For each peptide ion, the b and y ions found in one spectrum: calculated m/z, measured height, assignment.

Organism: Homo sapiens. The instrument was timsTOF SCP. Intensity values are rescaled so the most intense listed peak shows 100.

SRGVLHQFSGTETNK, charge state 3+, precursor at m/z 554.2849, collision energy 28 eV
#1 261.156 (43) y(2)
#2 325.690 (46) b(6)^2
#3 362.203 (55) y(3)
#4 389.720 (97) b(7)^2
#5 400.230 (51) b(4)
#6 463.254 (89) b(8)^2
#7 491.246 (31) y(4)
#8 506.241 (61) y(9)^2
#9 506.770 (70) b(9)^2
#10 513.314 (69) b(5)
#11 535.281 (49) b(10)^2
#12 574.770 (41) y(10)^2
#13 585.804 (87) b(11)^2
#14 592.294 (42) y(5)
#15 649.315 (40) y(6)
#16 650.326 (75) b(12)^2
#17 650.373 (95) b(6)
#18 700.849 (48) b(13)^2
#19 709.357 (29) y(13)^2
#20 736.347 (100) y(7)
#21 757.871 (43) b(14)^2
#22 778.432 (22) b(7)
#23 883.416 (92) y(8)
#24 925.500 (38) b(8)
#25 1011.474 (43) y(9)
#26 1170.601 (28) b(11)
#27 1573.808 (4) y(14)

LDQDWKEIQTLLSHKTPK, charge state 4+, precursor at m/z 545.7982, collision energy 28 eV
#1 229.118 (60) b(2)
#2 244.166 (5) y(2)
#3 345.213 (73) y(3)
#4 357.177 (14) b(3)
#5 458.214 (51) b(7)^2
#6 462.287 (77) y(8)^2
#7 472.204 (40) b(4)
#8 473.308 (42) y(4)
#9 512.811 (100) y(9)^2
#10 576.840 (86) y(10)^2
#11 610.367 (30) y(5)
#12 633.382 (52) y(11)^2
#13 697.399 (65) y(6)
#14 761.951 (49) y(13)^2
#15 810.483 (70) y(7)
#16 915.421 (30) b(7)
#17 923.567 (26) y(8)
#18 969.010 (42) b(16)^2
#19 1024.615 (43) y(9)

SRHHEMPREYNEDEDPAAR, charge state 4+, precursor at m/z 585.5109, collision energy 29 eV
#1 381.199 (37) b(3)
#2 414.246 (100) y(4)
#3 529.273 (100) y(5)
#4 647.301 (55) b(5)
#5 658.315 (41) y(6)
#6 719.326 (49) b(11)^2
#7 902.385 (46) y(8)

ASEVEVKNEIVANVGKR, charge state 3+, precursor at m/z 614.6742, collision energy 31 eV
#1 287.177 (32) y(5)^2
#2 360.235 (57) y(3)
#3 372.230 (40) y(7)^2
#4 387.187 (25) b(4)
#5 459.304 (56) y(4)
#6 493.743 (30) b(9)^2
#7 516.230 (42) b(5)
#8 550.285 (78) b(10)^2
#9 550.315 (59) y(10)^2
#10 573.347 (59) y(5)
#11 614.362 (40) y(11)^2
#12 615.298 (30) b(6)
#13 644.384 (100) y(6)
#14 663.896 (33) y(12)^2
#15 728.418 (73) y(13)^2
#16 743.393 (38) b(7)
#17 743.452 (15) y(7)
#18 777.952 (41) y(14)^2
#19 834.452 (48) b(16)^2
#20 842.473 (34) y(15)^2
#21 856.536 (22) y(8)
#22 857.436 (20) b(8)
#23 885.989 (32) y(16)^2
#24 985.579 (16) y(9)
#25 986.479 (59) b(9)
#26 1099.563 (9) b(10)
#27 1099.622 (26) y(10)
#28 1198.631 (14) b(11)

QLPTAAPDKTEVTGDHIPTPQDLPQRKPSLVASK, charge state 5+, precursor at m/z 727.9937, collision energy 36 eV
#1 242.150 (71) b(2)
#2 305.182 (84) y(3)
#3 404.250 (49) y(4)
#4 440.250 (51) b(4)
#5 512.277 (48) b(10)^2
#6 517.334 (59) y(5)
#7 582.325 (45) b(6)
#8 605.867 (56) y(11)^2
#9 662.409 (61) y(12)^2
#10 679.377 (59) b(7)
#11 701.419 (32) y(7)
#12 783.952 (26) y(14)^2
#13 832.478 (62) y(15)^2
#14 883.002 (36) y(16)^2
#15 887.952 (25) b(17)^2
#16 931.528 (100) y(17)^2
#17 988.070 (35) y(18)^2
#18 1056.600 (43) y(19)^2
#19 1193.148 (36) y(22)^2
#20 1323.811 (12) y(12)

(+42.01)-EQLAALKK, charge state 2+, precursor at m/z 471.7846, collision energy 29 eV
#1 275.208 (35) y(2)
#2 300.119 (86) b(2)
#3 388.292 (4) y(3)
#4 413.203 (33) b(3)
#5 459.329 (37) y(4)
#6 484.240 (19) b(4)
#7 530.366 (100) y(5)
#8 555.277 (31) b(5)
#9 643.450 (51) y(6)
#10 771.509 (4) y(7)
#11 796.456 (31) b(7)

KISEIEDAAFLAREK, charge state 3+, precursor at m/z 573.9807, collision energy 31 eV
#1 308.692 (99) y(5)^2
#2 382.227 (44) y(6)^2
#3 458.261 (25) b(4)
#4 503.294 (39) y(4)
#5 510.777 (46) y(9)^2
#6 571.345 (46) b(5)
#7 575.299 (73) y(10)^2
#8 616.378 (44) y(5)
#9 631.841 (42) y(11)^2
#10 700.388 (51) b(6)
#11 739.878 (100) y(13)^2
#12 763.446 (68) y(6)
#13 796.420 (44) y(14)^2
#14 815.415 (34) b(7)
#15 834.483 (39) y(7)
#16 886.452 (28) b(8)
#17 905.520 (30) y(8)
#18 957.489 (40) b(9)
#19 1020.547 (17) y(9)
#20 1149.590 (49) y(10)

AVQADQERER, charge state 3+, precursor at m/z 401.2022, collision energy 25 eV
#1 299.171 (27) b(3)
#2 359.186 (43) y(5)^2
#3 416.699 (61) y(6)^2
#4 452.218 (54) y(7)^2
#5 485.235 (100) b(5)
#6 516.247 (92) y(8)^2
#7 565.781 (21) y(9)^2
#8 589.305 (45) y(4)
#9 903.428 (15) y(7)